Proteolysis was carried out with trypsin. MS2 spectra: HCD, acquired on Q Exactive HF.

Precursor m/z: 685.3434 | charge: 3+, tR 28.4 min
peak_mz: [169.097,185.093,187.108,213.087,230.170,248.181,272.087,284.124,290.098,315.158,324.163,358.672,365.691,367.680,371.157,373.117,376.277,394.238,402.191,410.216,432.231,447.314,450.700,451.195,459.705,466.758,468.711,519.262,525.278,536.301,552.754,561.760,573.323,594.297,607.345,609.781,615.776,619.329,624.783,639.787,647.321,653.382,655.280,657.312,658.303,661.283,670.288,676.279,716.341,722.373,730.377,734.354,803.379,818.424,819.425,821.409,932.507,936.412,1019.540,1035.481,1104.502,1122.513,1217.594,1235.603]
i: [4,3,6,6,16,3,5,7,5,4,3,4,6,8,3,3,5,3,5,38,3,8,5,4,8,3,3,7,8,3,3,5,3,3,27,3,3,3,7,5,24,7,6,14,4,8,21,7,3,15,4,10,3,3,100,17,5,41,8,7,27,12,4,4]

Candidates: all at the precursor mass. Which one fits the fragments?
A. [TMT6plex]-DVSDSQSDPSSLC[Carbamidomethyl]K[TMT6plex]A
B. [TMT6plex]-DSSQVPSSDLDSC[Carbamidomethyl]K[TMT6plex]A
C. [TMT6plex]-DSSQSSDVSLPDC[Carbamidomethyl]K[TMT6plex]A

(C)

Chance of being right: 99%
Ion assignments: 447.314 (y2), 607.345 (y3), 722.373 (y4), 819.425 (y5), 410.216 (y5 2+), 932.507 (y6), 466.758 (y6 2+), 1019.540 (y7), 432.231 (b2), 519.262 (b3), 647.321 (b4), 734.354 (b5), 936.412 (b7), 1035.481 (b8), 1122.513 (b9), 1235.603 (b10), 716.341 (b5-H2O), 803.379 (b6-H2O), 1104.502 (b9-H2O), 1217.594 (b10-H2O), 619.329 (a4), 169.097 (internal-VS-H2O), 185.093 (internal-PD-CO), 187.108 (internal-VS), 213.087 (internal-PD), 272.087 (internal-SSD-H2O), 290.098 (internal-SSD), 373.117 (internal-PDC[Carbamidomethyl]), 730.377 (internal-PDC[Carbamidomethyl]K[TMT6plex]), 230.170 (intact tag)